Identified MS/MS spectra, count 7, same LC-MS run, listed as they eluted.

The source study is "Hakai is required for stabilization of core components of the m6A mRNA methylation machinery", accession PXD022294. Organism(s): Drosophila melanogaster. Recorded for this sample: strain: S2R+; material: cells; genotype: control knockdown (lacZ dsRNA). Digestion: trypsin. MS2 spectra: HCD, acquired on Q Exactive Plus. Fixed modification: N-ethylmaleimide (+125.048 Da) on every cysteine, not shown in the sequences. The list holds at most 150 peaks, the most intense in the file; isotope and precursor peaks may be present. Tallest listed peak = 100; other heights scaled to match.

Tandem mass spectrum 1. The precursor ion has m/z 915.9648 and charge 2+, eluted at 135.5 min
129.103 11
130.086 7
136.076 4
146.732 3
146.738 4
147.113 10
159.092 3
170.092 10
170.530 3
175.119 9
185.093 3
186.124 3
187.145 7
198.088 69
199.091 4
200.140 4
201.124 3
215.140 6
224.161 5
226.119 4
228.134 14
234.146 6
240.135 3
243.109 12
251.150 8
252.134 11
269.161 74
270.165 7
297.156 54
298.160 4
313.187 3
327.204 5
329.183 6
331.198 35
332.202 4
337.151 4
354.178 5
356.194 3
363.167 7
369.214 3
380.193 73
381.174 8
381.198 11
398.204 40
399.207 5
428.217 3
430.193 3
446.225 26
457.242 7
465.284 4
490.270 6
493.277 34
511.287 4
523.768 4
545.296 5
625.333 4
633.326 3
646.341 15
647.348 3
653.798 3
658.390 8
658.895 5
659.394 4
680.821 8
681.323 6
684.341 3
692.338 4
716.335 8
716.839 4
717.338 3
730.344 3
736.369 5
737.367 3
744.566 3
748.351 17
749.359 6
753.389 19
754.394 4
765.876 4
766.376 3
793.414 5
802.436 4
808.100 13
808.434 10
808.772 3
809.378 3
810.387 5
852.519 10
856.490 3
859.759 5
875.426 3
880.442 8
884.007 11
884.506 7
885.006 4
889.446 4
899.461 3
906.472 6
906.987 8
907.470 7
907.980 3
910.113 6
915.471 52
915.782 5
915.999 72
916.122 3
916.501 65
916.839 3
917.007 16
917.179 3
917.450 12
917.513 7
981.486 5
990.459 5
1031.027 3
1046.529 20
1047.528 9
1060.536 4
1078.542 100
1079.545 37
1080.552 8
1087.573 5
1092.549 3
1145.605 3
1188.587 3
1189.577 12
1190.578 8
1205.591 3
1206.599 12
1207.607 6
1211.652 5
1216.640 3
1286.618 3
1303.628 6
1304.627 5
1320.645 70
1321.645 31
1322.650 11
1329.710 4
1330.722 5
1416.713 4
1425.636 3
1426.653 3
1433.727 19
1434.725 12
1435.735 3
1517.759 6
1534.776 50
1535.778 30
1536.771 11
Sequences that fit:
  [+26.0157]-NGVTINQPTSFTVDPSK | 0.90
Calculated mass: 1829.9159 Da
Share of listed intensity explained: 64%
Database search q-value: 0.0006
Protein: Filamin-A (cher, Q9VEN1)
Organism: Drosophila melanogaster
Order taken from the database: N1-G2
Assignments: 129.10 -> y1-H2O, 130.09 -> y1-NH3, 147.11 -> y1, 170.09 -> a2, 185.09 -> int. PS, 187.15 -> int. TI-CO, 198.09 -> b2, 199.09 -> b2 isotope, 200.14 -> int. IN-CO, 201.12 -> int. VT, 215.14 -> int. TI, 226.12 -> int. QP, 228.13 -> int. IN, 234.15 -> y2, 243.11 -> int. NQ, 269.16 -> a3, 270.17 -> a3 isotope, 297.16 -> b3, 298.16 -> b3 isotope, 313.19 -> y3-H2O, 329.18 -> int. TIN, 331.20 -> y3, 332.20 -> y3 isotope, 356.19 -> int. INQ, 380.19 -> b4-H2O, 381.17 -> b4-NH3, 381.20 -> b4-H2O isotope, 398.20 -> b4, 399.21 -> b4 isotope, 428.22 -> y4-H2O, 446.23 -> y4, 457.24 -> int. TINQ, 493.28 -> b5-H2O, 511.29 -> b5, 545.30 -> y5, 625.33 -> b6, 633.33 -> int. PTSFTV, 646.34 -> y6, 647.35 -> y6 isotope, 736.37 -> b7-NH3, 737.37 -> b7-NH3 isotope, 753.39 -> b7, 754.39 -> b7 isotope, 793.41 -> y7, 880.44 -> y8, 981.49 -> y9, 1060.54 -> y10-H2O, 1078.54 -> y10, 1079.55 -> y10 isotope, 1080.55 -> y10 2nd isotope, 1188.59 -> y11-H2O, 1189.58 -> y11-NH3, 1190.58 -> y11-NH3 isotope, 1206.60 -> y11, 1207.61 -> y11 isotope, 1303.63 -> y12-NH3, 1304.63 -> y12-NH3 isotope, 1320.65 -> y12, 1321.65 -> y12 isotope, 1322.65 -> y12 2nd isotope, 1416.71 -> y13-NH3, 1433.73 -> y13, 1434.73 -> y13 isotope, 1435.74 -> y13 2nd isotope, 1517.76 -> y14-NH3, 1534.78 -> y14, 1535.78 -> y14 isotope, 1536.77 -> y14 2nd isotope

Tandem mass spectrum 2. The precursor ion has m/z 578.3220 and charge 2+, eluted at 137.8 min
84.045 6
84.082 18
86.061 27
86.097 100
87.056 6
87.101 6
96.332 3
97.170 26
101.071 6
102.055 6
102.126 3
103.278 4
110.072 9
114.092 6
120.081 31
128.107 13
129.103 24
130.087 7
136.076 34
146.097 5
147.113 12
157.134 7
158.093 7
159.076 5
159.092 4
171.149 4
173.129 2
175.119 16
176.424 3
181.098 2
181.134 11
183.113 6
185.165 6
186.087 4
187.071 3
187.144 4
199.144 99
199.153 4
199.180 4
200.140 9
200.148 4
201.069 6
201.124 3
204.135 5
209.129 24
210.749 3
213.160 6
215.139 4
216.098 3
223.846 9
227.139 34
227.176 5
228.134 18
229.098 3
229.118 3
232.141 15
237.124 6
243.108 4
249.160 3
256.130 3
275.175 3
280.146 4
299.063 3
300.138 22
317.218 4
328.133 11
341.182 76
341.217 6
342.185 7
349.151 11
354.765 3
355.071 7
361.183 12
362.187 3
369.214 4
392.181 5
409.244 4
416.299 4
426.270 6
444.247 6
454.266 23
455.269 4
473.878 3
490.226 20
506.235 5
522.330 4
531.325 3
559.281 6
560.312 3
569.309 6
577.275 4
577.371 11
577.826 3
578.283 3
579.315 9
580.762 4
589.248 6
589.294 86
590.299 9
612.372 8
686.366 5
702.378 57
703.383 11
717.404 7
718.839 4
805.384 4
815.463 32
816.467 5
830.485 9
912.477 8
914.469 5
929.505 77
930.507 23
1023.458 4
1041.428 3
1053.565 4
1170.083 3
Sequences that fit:
  [+42.0106]-AINLIVEEGR | 0.85
Calculated mass: 1154.6295 Da
Share of listed intensity explained: 63%
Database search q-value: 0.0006
Protein: Vinculin (Vinc, O46037)
Organism: Drosophila melanogaster
Order taken from the database: A1-I2
Assignments: 84.05 -> immonium E-H2O, 86.06 -> a1, 86.10 -> immonium L/I, 87.06 -> immonium N, 87.10 -> immonium L/I isotope, 102.06 -> immonium E, 158.09 -> y1-NH3, 159.08 -> int. EG-CO, 175.12 -> y1, 185.17 -> int. IV-CO, 187.07 -> int. EG, 199.14 -> a2, 199.18 -> int. LI-CO, 200.14 -> int. IN-CO, 201.12 -> int. VE-CO, 209.13 -> b2-H2O, 213.16 -> int. IV, 227.14 -> b2, 227.18 -> int. LI, 228.13 -> int. IN, 229.12 -> int. VE, 232.14 -> y2, 341.18 -> b3, 341.22 -> int. INL, 342.19 -> b3 isotope, 361.18 -> y3, 362.19 -> y3 isotope, 426.27 -> a4, 454.27 -> b4, 455.27 -> b4 isotope, 490.23 -> y4, 589.29 -> y5, 590.30 -> y5 isotope, 702.38 -> y6, 703.38 -> y6 isotope, 815.46 -> y7, 816.47 -> y7 isotope, 912.48 -> y8-NH3, 929.51 -> y8, 930.51 -> y8 isotope

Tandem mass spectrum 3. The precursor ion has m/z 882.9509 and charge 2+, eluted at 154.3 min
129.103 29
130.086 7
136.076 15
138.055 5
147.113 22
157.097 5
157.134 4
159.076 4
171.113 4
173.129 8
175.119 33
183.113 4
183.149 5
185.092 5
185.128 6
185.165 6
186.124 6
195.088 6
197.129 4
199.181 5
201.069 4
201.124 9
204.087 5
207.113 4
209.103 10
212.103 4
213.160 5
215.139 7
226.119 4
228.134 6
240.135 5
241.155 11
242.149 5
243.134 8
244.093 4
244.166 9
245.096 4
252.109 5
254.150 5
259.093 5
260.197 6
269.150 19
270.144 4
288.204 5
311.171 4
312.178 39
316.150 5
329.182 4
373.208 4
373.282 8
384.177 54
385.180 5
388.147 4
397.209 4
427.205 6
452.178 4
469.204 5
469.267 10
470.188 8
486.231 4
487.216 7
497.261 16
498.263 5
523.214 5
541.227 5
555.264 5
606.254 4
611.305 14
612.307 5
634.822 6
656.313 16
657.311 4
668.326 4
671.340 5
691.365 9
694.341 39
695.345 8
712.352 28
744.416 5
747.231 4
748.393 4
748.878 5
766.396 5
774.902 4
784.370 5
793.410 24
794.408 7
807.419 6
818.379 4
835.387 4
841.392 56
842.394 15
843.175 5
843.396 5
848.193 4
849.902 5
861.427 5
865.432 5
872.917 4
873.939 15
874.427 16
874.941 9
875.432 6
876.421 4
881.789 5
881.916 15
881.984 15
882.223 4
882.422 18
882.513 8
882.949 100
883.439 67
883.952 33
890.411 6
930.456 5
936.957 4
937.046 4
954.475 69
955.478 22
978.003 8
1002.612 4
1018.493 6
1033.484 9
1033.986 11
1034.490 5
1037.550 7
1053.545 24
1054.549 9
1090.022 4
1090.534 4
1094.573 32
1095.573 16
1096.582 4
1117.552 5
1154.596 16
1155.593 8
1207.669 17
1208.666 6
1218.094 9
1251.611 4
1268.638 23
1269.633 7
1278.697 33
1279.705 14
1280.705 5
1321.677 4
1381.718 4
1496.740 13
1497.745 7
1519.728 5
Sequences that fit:
  [+26.0157]-IEDLNTVLGQTQDHR | 0.90
Calculated mass: 1763.8802 Da
Share of listed intensity explained: 52%
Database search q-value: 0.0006
Protein: V-type proton ATPase subunit a (Vha100-1, Q9XZ10)
Organism: Drosophila melanogaster
Order taken from the database: I1-E2
Assignments: 171.11 -> int. LG, 173.13 -> int. TV-CO, 175.12 -> y1, 183.11 -> int. TV-H2O, 185.17 -> int. VL-CO, 201.12 -> int. TV, 213.16 -> int. VL, 228.13 -> int. LN, 241.16 -> a2, 244.09 -> int. QD, 269.15 -> b2, 311.17 -> int. LNT-H2O, 312.18 -> y2, 329.18 -> int. LNT, 384.18 -> b3, 385.18 -> b3 isotope, 427.21 -> y3, 469.27 -> a4, 497.26 -> b4, 498.26 -> b4 isotope, 555.26 -> y4, 611.31 -> b5, 612.31 -> b5 isotope, 634.82 -> y11++, 656.31 -> y5, 657.31 -> y5 isotope, 691.37 -> y12++, 694.34 -> b6-H2O, 695.35 -> b6-H2O isotope, 712.35 -> b6, 748.88 -> y13++, 784.37 -> y6, 793.41 -> b7-H2O, 794.41 -> b7-H2O isotope, 841.39 -> y7, 842.39 -> y7 isotope, 843.40 -> y7 2nd isotope, 873.94 -> precursor-H2O++, 874.43 -> precursor-NH3++, 882.95 -> precursor++, 954.48 -> y8, 955.48 -> y8 isotope, 1053.55 -> y9, 1054.55 -> y9 isotope, 1154.60 -> y10, 1155.59 -> y10 isotope, 1251.61 -> y11-NH3, 1268.64 -> y11, 1269.63 -> y11 isotope, 1321.68 -> b12-NH3, 1381.72 -> y12, 1496.74 -> y13, 1497.75 -> y13 isotope

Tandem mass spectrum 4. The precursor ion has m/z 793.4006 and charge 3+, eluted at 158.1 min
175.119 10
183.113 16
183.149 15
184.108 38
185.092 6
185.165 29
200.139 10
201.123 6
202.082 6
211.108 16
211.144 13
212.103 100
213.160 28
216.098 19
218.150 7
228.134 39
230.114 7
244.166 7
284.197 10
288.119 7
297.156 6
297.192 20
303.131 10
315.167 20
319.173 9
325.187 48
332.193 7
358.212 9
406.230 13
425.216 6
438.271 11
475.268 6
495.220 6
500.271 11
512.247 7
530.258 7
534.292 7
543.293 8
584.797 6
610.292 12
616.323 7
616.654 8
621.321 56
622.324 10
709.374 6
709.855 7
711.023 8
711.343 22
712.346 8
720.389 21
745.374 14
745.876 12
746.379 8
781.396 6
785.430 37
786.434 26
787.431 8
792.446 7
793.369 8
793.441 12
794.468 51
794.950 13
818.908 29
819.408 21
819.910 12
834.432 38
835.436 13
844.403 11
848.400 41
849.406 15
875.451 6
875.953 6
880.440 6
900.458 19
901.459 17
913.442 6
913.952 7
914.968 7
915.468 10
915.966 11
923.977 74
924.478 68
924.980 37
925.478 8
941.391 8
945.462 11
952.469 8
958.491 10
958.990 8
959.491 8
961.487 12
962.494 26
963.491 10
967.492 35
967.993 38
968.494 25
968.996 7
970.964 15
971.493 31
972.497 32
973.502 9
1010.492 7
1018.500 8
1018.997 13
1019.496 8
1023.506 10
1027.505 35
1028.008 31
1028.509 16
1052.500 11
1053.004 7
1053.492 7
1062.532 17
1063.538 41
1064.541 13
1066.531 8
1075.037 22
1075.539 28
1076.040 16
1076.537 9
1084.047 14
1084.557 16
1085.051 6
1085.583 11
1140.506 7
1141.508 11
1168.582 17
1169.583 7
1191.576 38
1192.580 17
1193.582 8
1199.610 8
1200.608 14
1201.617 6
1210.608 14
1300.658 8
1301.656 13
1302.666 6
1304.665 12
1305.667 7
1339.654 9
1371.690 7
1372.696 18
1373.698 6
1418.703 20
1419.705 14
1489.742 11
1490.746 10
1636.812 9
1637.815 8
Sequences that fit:
  [+26.0157]-NALLDKTEQEFTQNVSQSTAK | 0.90
Calculated mass: 2377.1761 Da
Share of listed intensity explained: 35%
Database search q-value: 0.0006
Protein: Eukaryotic translation initiation factor 4G1, isoform B (eIF4G1, A8DZ29)
Organism: Drosophila melanogaster
Order taken from the database: N1-A2, D5-Q9, S18-T19, A20-K21
Assignments: 184.11 -> a2, 200.14 -> y2-H2O, 201.12 -> y2-NH3, 212.10 -> b2, 218.15 -> y2, 297.16 -> int. VSQ-H2O, 297.19 -> a3, 303.13 -> int. SQS, 315.17 -> int. VSQ, 325.19 -> b3, 332.19 -> b6-H2O++, 406.23 -> y4, 438.27 -> b4, 534.29 -> y5, 584.80 -> b10++, 621.32 -> y6, 622.32 -> y6 isotope, 720.39 -> y7, 834.43 -> y8, 835.44 -> y8 isotope, 945.46 -> y9-NH3, 962.49 -> y9, 963.49 -> y9 isotope, 970.96 -> y17++, 1018.50 -> y18-H2O++, 1019.00 -> y18-NH3++, 1019.50 -> y18-NH3++ isotope, 1027.51 -> y18++, 1028.01 -> y18++ isotope, 1028.51 -> y18++ 2nd isotope, 1063.54 -> y10, 1064.54 -> y10 isotope, 1075.04 -> y19-H2O++, 1075.54 -> y19-H2O++ isotope, 1076.04 -> y19-H2O++ 2nd isotope, 1076.54 -> y19-H2O++ 3rd isotope, 1084.05 -> y19++, 1084.56 -> y19++ isotope, 1085.05 -> y19++ 2nd isotope, 1168.58 -> b10, 1169.58 -> b10 isotope, 1210.61 -> y11, 1339.65 -> y12

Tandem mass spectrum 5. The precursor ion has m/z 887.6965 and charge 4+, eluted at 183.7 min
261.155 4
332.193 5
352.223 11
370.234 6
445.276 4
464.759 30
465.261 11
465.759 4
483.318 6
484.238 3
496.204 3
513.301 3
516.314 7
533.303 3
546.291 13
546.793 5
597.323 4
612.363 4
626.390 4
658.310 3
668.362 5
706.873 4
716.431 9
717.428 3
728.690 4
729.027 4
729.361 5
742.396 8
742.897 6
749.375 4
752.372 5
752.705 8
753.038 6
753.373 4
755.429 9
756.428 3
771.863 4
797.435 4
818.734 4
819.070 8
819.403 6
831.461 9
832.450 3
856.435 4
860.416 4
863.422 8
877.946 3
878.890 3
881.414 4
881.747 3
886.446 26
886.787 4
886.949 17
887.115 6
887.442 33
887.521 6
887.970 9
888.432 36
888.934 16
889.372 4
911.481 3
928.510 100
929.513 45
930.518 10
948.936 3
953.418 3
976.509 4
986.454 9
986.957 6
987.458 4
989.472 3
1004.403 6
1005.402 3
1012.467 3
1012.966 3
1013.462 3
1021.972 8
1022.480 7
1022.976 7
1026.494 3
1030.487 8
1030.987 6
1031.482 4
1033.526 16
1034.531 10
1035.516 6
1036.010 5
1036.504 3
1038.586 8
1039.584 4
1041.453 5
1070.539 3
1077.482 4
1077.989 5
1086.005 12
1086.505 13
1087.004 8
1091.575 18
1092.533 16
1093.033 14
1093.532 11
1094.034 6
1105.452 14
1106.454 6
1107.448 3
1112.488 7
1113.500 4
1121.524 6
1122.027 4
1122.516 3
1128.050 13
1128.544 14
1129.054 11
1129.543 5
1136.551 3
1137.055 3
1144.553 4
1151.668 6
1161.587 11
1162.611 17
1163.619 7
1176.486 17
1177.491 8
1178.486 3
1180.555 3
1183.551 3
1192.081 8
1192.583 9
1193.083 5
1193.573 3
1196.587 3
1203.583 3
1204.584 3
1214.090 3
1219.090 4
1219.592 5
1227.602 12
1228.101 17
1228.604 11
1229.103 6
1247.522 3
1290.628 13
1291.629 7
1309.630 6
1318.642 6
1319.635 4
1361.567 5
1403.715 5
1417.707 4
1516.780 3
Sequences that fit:
  LVFSNVNLKEVNHM[+15.9949]CSLNAQAYPDSLALANK as its M+3 isotope | 0.95
Calculated mass: 3543.7490 Da
Share of listed intensity explained: 50%
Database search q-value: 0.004
Protein: DNA damage-binding protein 1 (pic, Q9XYZ5)
Organism: Drosophila melanogaster
Order taken from the database: V2-L17, S25-L26, N30-K31
Assignments: 261.16 -> y2, 332.19 -> y3, 445.28 -> y4, 464.76 -> y9++, 465.26 -> y9++ isotope, 465.76 -> y9++ 2nd isotope, 484.24 -> int. PDSLA, 516.31 -> y5, 546.29 -> y10++, 546.79 -> y10++ isotope, 597.32 -> int. PDSLAL, 716.43 -> y7, 717.43 -> y7 isotope, 728.69 -> b18+++, 729.03 -> b18+++ isotope, 729.36 -> b18+++ 2nd isotope, 752.37 -> b19+++, 752.71 -> b19+++ isotope, 753.04 -> b19+++ 2nd isotope, 753.37 -> b19+++ 3rd isotope, 818.73 -> b21+++, 819.07 -> b21+++ isotope, 819.40 -> b21+++ 2nd isotope, 831.46 -> y8, 886.95 -> precursor++++, 911.48 -> y9-NH3, 928.51 -> y9, 929.51 -> y9 isotope, 930.52 -> y9 2nd isotope, 1035.52 -> b17++, 1036.01 -> b17++ isotope, 1036.50 -> b17++ 2nd isotope, 1086.01 -> y19-NH3++, 1086.51 -> y19-NH3++ isotope, 1087.00 -> y19-NH3++ 2nd isotope, 1091.58 -> y10, 1092.53 -> b18++, 1093.03 -> b18++ isotope, 1093.53 -> b18++ 2nd isotope, 1094.03 -> b18++ 3rd isotope, 1128.05 -> b19++, 1128.54 -> b19++ isotope, 1129.05 -> b19++ 2nd isotope, 1144.55 -> y30+++, 1162.61 -> y11, 1163.62 -> y11 isotope, 1192.08 -> b20++, 1192.58 -> b20++ isotope, 1193.08 -> b20++ 2nd isotope, 1219.09 -> b21-NH3++, 1219.59 -> b21-NH3++ isotope, 1227.60 -> b21++, 1228.10 -> b21++ isotope, 1228.60 -> b21++ 2nd isotope, 1229.10 -> b21++ 3rd isotope

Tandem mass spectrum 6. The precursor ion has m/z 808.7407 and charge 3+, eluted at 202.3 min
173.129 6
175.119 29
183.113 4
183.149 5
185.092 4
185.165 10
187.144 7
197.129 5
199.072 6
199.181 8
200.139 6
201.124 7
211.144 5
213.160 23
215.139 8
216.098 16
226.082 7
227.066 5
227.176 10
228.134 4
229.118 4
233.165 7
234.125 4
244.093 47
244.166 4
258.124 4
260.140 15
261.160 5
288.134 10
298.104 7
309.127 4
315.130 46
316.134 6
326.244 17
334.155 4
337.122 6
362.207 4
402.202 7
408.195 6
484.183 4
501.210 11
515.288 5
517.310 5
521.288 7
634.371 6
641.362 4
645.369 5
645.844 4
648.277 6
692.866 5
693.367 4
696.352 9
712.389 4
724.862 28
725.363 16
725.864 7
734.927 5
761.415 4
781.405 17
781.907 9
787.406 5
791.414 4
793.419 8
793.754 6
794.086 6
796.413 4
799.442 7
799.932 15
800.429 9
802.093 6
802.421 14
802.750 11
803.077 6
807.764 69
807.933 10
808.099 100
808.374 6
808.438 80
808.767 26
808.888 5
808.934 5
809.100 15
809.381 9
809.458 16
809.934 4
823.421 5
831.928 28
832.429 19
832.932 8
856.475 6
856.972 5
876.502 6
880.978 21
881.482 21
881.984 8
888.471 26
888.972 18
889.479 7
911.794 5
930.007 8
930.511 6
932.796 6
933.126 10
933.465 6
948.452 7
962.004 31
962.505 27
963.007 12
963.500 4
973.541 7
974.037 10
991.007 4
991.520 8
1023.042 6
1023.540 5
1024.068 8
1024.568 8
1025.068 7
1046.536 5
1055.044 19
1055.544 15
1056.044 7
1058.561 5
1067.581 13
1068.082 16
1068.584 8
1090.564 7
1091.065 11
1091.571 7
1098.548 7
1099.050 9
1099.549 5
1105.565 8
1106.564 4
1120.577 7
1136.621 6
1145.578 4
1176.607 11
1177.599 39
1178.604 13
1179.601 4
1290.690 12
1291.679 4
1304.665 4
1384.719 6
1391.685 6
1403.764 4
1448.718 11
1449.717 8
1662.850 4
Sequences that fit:
  NEAWFLTLGSQANDELLAM[+15.9949]KR as its M+1 isotope | 0.99
Calculated mass: 2422.1951 Da
Share of listed intensity explained: 46%
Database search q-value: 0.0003
Protein: Obelus (obe, Q9VF56)
Organism: Drosophila melanogaster
Order taken from the database: N1-E2, E15-L16, A18-K20
Assignments: 175.12 -> y1, 187.14 -> int. LT-CO, 197.13 -> int. LT-H2O, 199.18 -> int. LL-CO, 215.14 -> int. LT, 216.10 -> a2, 226.08 -> b2-H2O, 227.07 -> b2-NH3, 227.18 -> int. LL, 233.17 -> int. FL-CO, 244.09 -> b2, 258.12 -> int. AW, 261.16 -> int. FL, 298.10 -> b3-NH3, 315.13 -> b3, 316.13 -> b3 isotope, 334.16 -> int. WF, 362.21 -> int. FLT, 484.18 -> b4-NH3, 501.21 -> b4, 521.29 -> y4, 634.37 -> y5, 648.28 -> b5, 692.87 -> y13-CH4SO++, 693.37 -> y13-CH4SO++ isotope, 696.35 -> y12++, 724.86 -> y13++, 725.36 -> y13++ isotope, 725.86 -> y13++ 2nd isotope, 781.41 -> y14++, 781.91 -> y14++ isotope, 799.93 -> y15-CH4SO++, 800.43 -> y15-CH4SO++ isotope, 823.42 -> y15-NH3++, 831.93 -> y15++, 832.43 -> y15++ isotope, 832.93 -> y15++ 2nd isotope, 856.48 -> y16-CH4SO++, 856.97 -> y16-CH4SO++ isotope, 876.50 -> y7, 888.47 -> y16++, 888.97 -> y16++ isotope, 889.48 -> y16++ 2nd isotope, 930.01 -> y17-CH4SO++, 930.51 -> y17-CH4SO++ isotope, 962.00 -> y17++, 962.51 -> y17++ isotope, 963.01 -> y17++ 2nd isotope, 963.50 -> y17++ 3rd isotope, 991.52 -> y8, 1023.04 -> y18-CH4SO++, 1023.54 -> y18-CH4SO++ isotope, 1046.54 -> y18-NH3++, 1055.04 -> y18++, 1055.54 -> y18++ isotope, 1056.04 -> y18++ 2nd isotope, 1058.56 -> y19-CH4SO++, 1090.56 -> y19++, 1091.07 -> y19++ isotope, 1091.57 -> y19++ 2nd isotope, 1105.57 -> y9, 1106.56 -> y9 isotope, 1176.61 -> y10, 1304.67 -> y11, 1384.72 -> y13-CH4SO, 1391.69 -> y12, 1448.72 -> y13, 1449.72 -> y13 isotope, 1662.85 -> y15

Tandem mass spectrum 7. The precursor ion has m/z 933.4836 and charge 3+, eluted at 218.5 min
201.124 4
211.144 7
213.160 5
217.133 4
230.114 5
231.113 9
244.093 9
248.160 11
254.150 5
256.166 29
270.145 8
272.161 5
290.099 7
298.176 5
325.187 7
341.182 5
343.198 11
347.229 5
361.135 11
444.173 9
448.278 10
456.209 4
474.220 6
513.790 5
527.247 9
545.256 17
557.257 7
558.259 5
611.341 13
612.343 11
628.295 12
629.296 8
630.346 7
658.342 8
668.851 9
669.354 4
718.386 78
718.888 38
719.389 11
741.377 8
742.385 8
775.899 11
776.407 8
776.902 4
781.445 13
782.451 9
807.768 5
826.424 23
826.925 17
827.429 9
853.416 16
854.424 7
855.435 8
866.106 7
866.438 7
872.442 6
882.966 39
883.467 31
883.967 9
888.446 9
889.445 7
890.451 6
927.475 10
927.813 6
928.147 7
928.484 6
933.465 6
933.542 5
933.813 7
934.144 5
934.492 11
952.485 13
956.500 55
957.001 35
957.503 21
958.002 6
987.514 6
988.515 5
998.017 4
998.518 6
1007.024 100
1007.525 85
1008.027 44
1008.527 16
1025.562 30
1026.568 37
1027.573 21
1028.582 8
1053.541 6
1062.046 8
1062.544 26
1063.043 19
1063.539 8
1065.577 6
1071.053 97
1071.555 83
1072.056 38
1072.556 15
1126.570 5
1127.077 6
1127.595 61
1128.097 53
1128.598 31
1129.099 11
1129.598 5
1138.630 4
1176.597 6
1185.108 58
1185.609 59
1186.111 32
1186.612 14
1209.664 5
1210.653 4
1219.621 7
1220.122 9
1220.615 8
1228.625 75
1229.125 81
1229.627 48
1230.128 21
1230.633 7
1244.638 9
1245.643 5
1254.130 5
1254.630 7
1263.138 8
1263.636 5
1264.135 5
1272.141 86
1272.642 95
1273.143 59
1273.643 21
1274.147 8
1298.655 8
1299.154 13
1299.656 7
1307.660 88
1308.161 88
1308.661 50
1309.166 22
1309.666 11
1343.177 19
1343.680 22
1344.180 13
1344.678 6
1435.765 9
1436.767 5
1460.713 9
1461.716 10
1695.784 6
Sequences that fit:
  LAASSDLQTFLTDVRDIVSW[+3.9949]SSNLR | 0.90
Calculated mass: 2797.4246 Da
Share of listed intensity explained: 82%
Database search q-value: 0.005
Protein: Karst, isoform E (kst, A8JNJ6)
Organism: Drosophila melanogaster
Order taken from the database: R15-D16, S19-R25
Assignments: 213.16 -> int. IV, 230.11 -> int. QT, 256.17 -> b3, 290.10 -> int. SSD, 325.19 -> b4-H2O, 343.20 -> b4, 361.14 -> int. ASSD, 527.25 -> b6-H2O, 545.26 -> b6, 630.35 -> a7, 658.34 -> b7, 668.85 -> y11++, 669.35 -> y11++ isotope, 718.39 -> y12++, 718.89 -> y12++ isotope, 719.39 -> y12++ 2nd isotope, 775.90 -> y13++, 776.41 -> y13++ isotope, 776.90 -> y13++ 2nd isotope, 826.42 -> y14++, 826.93 -> y14++ isotope, 827.43 -> y14++ 2nd isotope, 853.42 -> y7, 854.42 -> y7 isotope, 882.97 -> y15++, 883.47 -> y15++ isotope, 883.97 -> y15++ 2nd isotope, 927.48 -> precursor-H2O+++, 927.81 -> precursor-H2O+++ isotope, 928.15 -> precursor-H2O+++ 2nd isotope, 928.48 -> precursor-H2O+++ 3rd isotope, 952.49 -> y8, 956.50 -> y16++, 957.00 -> y16++ isotope, 957.50 -> y16++ 2nd isotope, 958.00 -> y16++ 3rd isotope, 998.02 -> y17-H2O++, 998.52 -> y17-NH3++, 1007.02 -> y17++, 1007.53 -> y17++ isotope, 1008.03 -> y17++ 2nd isotope, 1008.53 -> y17++ 3rd isotope, 1062.05 -> y18-H2O++, 1062.54 -> y18-NH3++, 1063.04 -> y18-NH3++ isotope, 1063.54 -> y18-NH3++ 2nd isotope, 1065.58 -> y9, 1071.05 -> y18++, 1071.56 -> y18++ isotope, 1072.06 -> y18++ 2nd isotope, 1072.56 -> y18++ 3rd isotope, 1127.60 -> y19++, 1128.10 -> y19++ isotope, 1128.60 -> y19++ 2nd isotope, 1129.10 -> y19++ 3rd isotope, 1176.60 -> y20-NH3++, 1185.11 -> y20++, 1185.61 -> y20++ isotope, 1186.11 -> y20++ 2nd isotope, 1186.61 -> y20++ 3rd isotope, 1219.62 -> y21-H2O++, 1220.12 -> y21-H2O++ isotope, 1220.62 -> y21-H2O++ 2nd isotope, 1228.63 -> y21++, 1229.13 -> y21++ isotope, 1229.63 -> y21++ 2nd isotope, 1230.13 -> y21++ 3rd isotope, 1263.14 -> y22-H2O++, 1263.64 -> y22-H2O++ isotope, 1264.14 -> y22-H2O++ 2nd isotope, 1272.14 -> y22++, 1272.64 -> y22++ isotope, 1273.14 -> y22++ 2nd isotope, 1273.64 -> y22++ 3rd isotope, 1298.66 -> y23-H2O++, 1299.15 -> y23-H2O++ isotope, 1299.66 -> y23-H2O++ 2nd isotope, 1307.66 -> y23++, 1308.16 -> y23++ isotope, 1308.66 -> y23++ 2nd isotope, 1309.17 -> y23++ 3rd isotope, 1343.18 -> y24++, 1343.68 -> y24++ isotope, 1344.18 -> y24++ 2nd isotope, 1344.68 -> y24++ 3rd isotope, 1435.77 -> y12, 1436.77 -> y12 isotope